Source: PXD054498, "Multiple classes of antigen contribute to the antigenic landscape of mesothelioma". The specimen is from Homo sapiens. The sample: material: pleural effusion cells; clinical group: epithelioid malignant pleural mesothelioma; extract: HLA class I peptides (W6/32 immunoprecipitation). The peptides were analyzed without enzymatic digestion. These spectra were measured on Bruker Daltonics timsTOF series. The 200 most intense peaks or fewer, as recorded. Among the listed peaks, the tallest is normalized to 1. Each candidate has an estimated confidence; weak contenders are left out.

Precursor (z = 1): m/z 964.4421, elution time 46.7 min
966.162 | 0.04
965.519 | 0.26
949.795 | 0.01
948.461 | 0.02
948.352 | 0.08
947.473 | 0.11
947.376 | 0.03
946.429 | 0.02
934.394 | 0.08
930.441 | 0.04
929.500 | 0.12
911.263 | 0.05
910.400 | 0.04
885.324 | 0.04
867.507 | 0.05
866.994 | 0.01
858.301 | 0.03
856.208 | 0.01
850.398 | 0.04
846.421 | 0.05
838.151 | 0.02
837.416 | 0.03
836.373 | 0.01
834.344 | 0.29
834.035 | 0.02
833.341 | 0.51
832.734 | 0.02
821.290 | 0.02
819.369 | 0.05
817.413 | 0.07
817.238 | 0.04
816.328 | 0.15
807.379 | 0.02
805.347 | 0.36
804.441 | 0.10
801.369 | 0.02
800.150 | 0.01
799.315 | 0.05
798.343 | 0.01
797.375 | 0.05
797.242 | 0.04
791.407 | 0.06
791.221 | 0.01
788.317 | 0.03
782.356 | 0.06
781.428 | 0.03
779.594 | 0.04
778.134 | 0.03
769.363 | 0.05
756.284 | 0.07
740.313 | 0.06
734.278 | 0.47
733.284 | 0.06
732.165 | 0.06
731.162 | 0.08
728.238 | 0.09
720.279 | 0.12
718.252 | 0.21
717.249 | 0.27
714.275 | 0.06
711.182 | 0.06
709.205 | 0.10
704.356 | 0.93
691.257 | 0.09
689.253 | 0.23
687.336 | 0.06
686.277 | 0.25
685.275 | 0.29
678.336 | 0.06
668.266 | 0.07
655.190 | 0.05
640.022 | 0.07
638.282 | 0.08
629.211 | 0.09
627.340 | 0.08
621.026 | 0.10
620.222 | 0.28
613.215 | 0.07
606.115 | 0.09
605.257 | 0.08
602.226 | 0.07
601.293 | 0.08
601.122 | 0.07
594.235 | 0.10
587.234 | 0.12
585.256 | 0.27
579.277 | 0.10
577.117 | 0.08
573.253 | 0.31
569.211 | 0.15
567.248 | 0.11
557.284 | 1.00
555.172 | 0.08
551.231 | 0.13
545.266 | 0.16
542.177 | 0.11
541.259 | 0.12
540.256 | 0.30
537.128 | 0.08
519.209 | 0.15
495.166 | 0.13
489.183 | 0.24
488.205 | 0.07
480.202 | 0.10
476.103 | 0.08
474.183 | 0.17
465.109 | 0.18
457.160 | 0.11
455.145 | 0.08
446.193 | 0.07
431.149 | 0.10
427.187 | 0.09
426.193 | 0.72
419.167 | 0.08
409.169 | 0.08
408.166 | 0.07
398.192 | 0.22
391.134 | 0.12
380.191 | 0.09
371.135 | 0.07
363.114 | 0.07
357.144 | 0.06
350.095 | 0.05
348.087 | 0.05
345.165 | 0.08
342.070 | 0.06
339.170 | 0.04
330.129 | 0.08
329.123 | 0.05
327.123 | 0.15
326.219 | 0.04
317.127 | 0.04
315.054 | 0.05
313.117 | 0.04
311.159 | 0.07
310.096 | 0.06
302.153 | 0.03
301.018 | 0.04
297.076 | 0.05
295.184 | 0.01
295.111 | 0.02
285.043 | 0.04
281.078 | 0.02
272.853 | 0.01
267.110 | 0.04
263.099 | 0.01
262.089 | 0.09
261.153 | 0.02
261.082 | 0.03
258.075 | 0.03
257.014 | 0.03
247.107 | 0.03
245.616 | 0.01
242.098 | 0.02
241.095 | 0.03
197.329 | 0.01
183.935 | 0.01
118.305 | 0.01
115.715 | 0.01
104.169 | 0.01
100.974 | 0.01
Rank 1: MEFPDNVL [confident]
Modifications: none
Theoretical neutral mass: 963.4372 Da
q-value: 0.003
Protein: Gametogenetin-binding protein 2 (GGNBP2, Q9H3C7)
Residues: 34-41
Residues the ladder does not order: M1-E2, P4-D5
Interpreted peaks:
557.284	y5+
704.356	y6+
261.082	b2+
408.166	b3+
620.222	b5+
734.278	b6+
833.341	b7+
540.256	y5-NH3+
687.336	y6-NH3+
602.226	b5-H2O+
717.249	b6-NH3+
816.328	b7-NH3+
805.347	a7+
946.429	prec-H2O+
947.376	prec-NH3+
327.123	internal PDN
426.193	internal PDNV
541.259	y5-NH3+ isotope
718.252	b6-NH3+ isotope
834.344	b7+ isotope